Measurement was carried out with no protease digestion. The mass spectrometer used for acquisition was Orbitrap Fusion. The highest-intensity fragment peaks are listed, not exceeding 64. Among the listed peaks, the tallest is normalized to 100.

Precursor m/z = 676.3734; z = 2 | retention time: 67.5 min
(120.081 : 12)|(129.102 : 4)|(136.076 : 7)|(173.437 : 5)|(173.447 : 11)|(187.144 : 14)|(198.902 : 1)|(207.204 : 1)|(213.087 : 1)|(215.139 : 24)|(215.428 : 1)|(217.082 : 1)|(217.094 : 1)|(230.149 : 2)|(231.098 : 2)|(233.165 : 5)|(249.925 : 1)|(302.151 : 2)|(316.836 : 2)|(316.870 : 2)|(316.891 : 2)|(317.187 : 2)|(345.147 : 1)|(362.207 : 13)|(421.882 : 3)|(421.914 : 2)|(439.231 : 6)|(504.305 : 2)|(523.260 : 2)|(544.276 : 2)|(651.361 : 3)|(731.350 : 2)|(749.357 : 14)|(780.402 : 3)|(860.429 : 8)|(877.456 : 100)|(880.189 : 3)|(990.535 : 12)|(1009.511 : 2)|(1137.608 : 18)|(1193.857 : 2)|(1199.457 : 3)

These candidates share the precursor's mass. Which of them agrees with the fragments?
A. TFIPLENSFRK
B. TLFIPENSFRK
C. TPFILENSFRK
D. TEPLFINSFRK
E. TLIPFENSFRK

B fits best.

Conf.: 99%
Fragment assignments: y7 (877.456), b2 (215.139), y9 (1137.608), a2 (187.144), b3 (362.207), imm. F (120.081), y8 (990.535), y7-NH3 (860.429), y7 2+ (439.231), y1-H2O (129.102), y5 (651.361), y6 (780.402), internal-PENSFR (731.350)